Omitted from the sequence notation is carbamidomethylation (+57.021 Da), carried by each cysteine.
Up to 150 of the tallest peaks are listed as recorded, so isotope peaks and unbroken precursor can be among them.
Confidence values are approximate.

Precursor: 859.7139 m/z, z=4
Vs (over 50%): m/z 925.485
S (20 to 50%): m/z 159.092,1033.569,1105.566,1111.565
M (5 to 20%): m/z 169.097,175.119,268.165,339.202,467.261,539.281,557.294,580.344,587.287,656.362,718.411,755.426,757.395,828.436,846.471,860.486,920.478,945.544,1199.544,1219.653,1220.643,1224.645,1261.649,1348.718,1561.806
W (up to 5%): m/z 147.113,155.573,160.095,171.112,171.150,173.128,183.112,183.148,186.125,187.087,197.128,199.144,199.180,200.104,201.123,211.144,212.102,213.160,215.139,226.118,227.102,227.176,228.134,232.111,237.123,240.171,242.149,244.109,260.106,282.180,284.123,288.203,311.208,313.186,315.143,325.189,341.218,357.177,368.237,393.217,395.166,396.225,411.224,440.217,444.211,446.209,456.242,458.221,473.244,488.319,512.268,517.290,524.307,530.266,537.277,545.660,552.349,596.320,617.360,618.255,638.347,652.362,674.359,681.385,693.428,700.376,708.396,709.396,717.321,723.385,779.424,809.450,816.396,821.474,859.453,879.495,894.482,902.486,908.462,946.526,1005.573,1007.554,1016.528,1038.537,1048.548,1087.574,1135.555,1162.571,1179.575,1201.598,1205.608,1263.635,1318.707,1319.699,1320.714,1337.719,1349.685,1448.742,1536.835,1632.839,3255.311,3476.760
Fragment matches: {"159.092": "imm(W)", "160.095": "imm(W) 13C", "169.097": "int PA", "171.112": "int GL", "175.119": "y1", "183.148": "a2", "199.180": "int LL-CO", "200.104": "int AQ", "211.144": "b2", "212.102": "int GPG", "226.118": "int GAP", "227.176": "int LL", "228.134": "int GGL", "237.123": "y5++", "242.149": "int QL", "244.109": "int WG", "268.165": "int PAV", "282.180": "b3", "313.186": "int AQL", "315.143": "int WGA", "325.189": "int PGGL", "339.202": "int APAV", "396.225": "int PAGLG", "411.224": "int PALE", "467.261": "int PAVAQ", "473.244": "y5", "524.307": "b5", "530.266": "y6", "539.281": "int PALEQ", "580.344": "int PAVAQL", "587.287": "y7", "652.362": "b6", "700.376": "y8", "709.396": "b7", "757.395": "y9", "809.450": "y17-H2O++", "828.436": "y10", "902.486": "y19++", "908.462": "y11-NH3", "920.478": "b10", "925.485": "y11", "1005.573": "a11", "1016.528": "b11-NH3", "1033.569": "b11", "1111.565": "y12", "1219.653": "b12", "1224.645": "y13", "1318.707": "b13", "1337.719": "y14", "1448.742": "y15-NH3", "1536.835": "y16", "1561.806": "b15", "1632.839": "b16"}
Sequences that fit:
- LPALEQGPGGLWVWGAPAVAQLLWPAGLGGPGGSR | very high, 99%
Mods: none | Chemical formula: C161H243N43O41 | Calculated mass: 3434.8252 Da | Precursor mass error: +0.4 ppm | Bonds covered: 23 of 34 | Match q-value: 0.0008 | Observed mass: 3434.826 Da

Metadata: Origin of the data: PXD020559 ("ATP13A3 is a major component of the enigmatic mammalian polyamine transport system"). The material is from Cricetulus griseus. Experimental condition: strain: CHO cells; material: cells; extract: membrane fraction. Proteolysis was carried out with trypsin. Spectra were acquired on Q Exactive HF. The peak lists were processed by MaxQuant, which moves fragments of known charge to their 1+ m/z.